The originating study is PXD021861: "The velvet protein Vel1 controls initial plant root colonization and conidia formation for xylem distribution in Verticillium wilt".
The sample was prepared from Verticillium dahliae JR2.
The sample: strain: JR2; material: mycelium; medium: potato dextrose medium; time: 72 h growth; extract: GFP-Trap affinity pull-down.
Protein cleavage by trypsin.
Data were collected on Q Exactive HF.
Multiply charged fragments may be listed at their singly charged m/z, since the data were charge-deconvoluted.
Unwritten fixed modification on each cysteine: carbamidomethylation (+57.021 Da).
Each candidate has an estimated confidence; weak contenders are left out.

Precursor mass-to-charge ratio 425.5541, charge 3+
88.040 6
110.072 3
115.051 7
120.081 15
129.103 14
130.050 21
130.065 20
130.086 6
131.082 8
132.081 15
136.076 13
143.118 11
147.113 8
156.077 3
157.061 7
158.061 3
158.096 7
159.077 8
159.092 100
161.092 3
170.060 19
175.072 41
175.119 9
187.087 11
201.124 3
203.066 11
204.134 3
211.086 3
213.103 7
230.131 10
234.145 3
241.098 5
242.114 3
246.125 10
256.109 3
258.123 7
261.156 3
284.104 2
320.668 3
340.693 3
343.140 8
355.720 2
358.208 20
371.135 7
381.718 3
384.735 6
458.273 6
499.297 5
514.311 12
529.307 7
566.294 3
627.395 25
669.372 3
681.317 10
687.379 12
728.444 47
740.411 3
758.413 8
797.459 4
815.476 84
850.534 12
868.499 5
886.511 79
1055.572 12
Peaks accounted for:
- 147.113: y1 +K
- 204.134: y2 +G
- 261.156: y3 +G
- 131.082: y3²⁺
- 358.208: y4 +P
- 514.311: y5 +R
- 627.395: y6 +L
- 728.444: y7 +T
- 815.476: y8 +S
- 886.511: y9 +A
- 203.066: b2 +DS
- 129.103: y1-H2O
- 130.086: y1-NH3
- 355.720: y7-H2O²⁺
- 797.459: y8-H2O
- 868.499: y9-H2O
- 1055.572: y10-NH3
- 371.135: b3-H2O
- 88.040: a1
- 175.072: a2
- 115.051: internal GG
- 159.077: internal AS
- 230.131: internal WA-CO
- 258.123: internal WA
- 458.273: internal STLR
- 159.092: imm. W
Proposed peptide: DSWASTLRPGGK - firm, 99%
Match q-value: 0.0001; Measured neutral mass: 1273.640 Da